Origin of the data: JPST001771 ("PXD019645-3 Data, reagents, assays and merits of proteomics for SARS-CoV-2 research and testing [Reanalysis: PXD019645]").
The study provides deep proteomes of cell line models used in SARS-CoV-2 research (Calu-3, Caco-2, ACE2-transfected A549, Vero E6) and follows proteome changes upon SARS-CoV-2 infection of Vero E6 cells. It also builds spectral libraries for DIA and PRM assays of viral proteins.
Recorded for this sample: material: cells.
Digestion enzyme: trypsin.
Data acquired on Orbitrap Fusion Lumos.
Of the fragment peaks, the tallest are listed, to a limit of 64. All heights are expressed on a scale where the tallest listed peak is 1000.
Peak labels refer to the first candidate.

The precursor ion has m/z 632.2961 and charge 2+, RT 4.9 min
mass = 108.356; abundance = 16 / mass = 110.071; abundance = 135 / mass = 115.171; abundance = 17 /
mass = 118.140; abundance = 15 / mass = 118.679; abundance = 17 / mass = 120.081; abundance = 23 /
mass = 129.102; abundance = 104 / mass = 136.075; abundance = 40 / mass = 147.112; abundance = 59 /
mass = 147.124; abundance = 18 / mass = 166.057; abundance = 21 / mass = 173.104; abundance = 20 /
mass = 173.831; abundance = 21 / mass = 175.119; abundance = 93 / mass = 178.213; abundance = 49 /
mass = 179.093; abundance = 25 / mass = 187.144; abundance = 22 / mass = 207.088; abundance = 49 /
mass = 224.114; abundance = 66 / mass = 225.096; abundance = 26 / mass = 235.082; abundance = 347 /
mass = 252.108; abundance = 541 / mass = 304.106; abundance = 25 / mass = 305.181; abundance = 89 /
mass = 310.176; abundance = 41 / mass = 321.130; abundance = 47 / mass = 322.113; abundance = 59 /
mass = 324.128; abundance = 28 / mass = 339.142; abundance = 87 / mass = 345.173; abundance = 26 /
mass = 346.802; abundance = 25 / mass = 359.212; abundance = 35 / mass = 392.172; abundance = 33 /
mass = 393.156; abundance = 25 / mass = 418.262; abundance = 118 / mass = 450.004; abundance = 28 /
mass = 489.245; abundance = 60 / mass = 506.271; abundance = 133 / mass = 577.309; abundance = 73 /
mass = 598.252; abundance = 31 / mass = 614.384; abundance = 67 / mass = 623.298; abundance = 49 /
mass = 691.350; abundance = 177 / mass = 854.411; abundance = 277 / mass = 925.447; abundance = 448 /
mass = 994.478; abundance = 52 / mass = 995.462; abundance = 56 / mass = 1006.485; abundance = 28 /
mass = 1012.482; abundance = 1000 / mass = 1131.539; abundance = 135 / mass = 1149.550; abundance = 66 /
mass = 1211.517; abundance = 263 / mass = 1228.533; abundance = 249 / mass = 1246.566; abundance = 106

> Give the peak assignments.
y(9)	1012.482
b(2)	252.108
y(8)	925.447
b(2)-NH3	235.082
y(7)	854.411
y(6)	691.350
immonium H	110.071
y(10)-H2O	1131.539
y(4)	506.271
y(1)	175.119
b(3)	339.142
y(5)	577.309
a(2)	224.114
y(10)	1149.550
y(4)-NH3	489.245
b(3)-NH3	322.113
y(9)-NH3	995.462
y(9)-H2O	994.478
precursor-H2O^2	623.298
int(HS-H2O)	207.088
b(3)-H2O	321.130
immonium Y	136.075
b(4)-H2O	392.172
int(HS)	225.096
b(4)-NH3	393.156
immonium F	120.081

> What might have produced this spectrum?
NHSAYNAPSFR - 99%